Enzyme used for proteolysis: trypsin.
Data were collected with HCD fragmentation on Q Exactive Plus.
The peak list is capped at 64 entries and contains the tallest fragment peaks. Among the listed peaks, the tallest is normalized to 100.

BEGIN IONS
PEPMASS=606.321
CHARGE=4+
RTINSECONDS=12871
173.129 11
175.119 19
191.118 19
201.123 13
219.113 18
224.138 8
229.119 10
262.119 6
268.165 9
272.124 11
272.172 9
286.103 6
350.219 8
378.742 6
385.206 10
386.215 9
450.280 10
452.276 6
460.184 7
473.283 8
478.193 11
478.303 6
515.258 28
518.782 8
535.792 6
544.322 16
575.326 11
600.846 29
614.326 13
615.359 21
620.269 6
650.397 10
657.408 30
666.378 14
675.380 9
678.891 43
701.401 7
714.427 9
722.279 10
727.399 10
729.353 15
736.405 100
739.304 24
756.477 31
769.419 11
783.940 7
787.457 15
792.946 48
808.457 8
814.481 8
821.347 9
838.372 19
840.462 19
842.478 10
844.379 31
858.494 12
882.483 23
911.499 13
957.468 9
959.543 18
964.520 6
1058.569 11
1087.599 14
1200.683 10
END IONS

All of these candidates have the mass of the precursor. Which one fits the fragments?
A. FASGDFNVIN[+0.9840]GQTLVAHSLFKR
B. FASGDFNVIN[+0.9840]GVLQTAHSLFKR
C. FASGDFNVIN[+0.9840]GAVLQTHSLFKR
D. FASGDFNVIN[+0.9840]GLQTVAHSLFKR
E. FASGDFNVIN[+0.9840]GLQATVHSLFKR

FASGDFNVIN[+0.9840]GVLQTAHSLFKR, option B. How many b and y ions match? 13 for A, 17 for B, 12 for C, 13 for D and 12 for E.

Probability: 99%
Assignments:
* 175.12 = y1
* 450.28 = y3
* 650.40 = y5
* 787.46 = y6
* 858.49 = y7
* 959.54 = y8
* 1087.60 = y9
* 1200.68 = y10
* 600.85 = y10^2+
* 678.89 = y12^2+
* 736.41 = y13^2+
* 792.95 = y14^2+
* 842.48 = y15^2+
* 219.11 = b2
* 478.19 = b5
* 739.30 = b7
* 838.37 = b8
* 535.79 = y9-17^2+
* 727.40 = y13-18^2+
* 783.94 = y14-18^2+
* 964.52 = y17-17^2+
* 460.18 = b5-18
* 722.28 = b7-17
* 821.35 = b8-17
* 191.12 = a2
* 173.13 = internal SL-28
* 201.12 = internal SL
* 229.12 = internal IN[+0.9840]
* 262.12 = internal FN
* 272.12 = internal N[+0.9840]GV
* 385.21 = internal VIN[+0.9840]G